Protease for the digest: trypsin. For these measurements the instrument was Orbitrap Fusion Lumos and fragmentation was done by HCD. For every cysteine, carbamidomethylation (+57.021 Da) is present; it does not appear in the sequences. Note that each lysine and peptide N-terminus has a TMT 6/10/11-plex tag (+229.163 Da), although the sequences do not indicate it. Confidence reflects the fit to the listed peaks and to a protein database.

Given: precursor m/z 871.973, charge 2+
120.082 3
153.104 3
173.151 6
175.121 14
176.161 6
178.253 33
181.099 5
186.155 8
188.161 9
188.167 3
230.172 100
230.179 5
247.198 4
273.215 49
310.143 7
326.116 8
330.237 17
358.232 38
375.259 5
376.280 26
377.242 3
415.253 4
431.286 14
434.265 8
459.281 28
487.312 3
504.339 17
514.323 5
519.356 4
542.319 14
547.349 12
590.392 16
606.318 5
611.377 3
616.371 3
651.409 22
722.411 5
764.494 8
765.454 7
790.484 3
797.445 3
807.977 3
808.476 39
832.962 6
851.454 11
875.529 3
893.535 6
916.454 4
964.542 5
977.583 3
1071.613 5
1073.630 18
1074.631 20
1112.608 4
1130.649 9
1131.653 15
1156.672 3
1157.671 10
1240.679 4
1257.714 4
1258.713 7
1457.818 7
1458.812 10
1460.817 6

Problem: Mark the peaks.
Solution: {"y1": 376.280, "y2": 504.339, "y3": 651.409, "y4": 764.494, "y5": 893.535, "b1": 358.232, "b2": 459.281, "b3": 606.318, "y2-NH3": 487.312, "y5-H2O": 875.529, "y7-CH4SO": 1073.630, "b3-CH4SO": 542.319, "a1": 330.237, "a2": 431.286, "imm(F)": 120.082, "tag ion": 230.172, "y7-CH4SO iso1": 1074.631}

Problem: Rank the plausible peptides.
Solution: QTM[Oxidation]PM[Oxidation]EIFQK
ID confidence: 0.99
Lower-ranked matches: none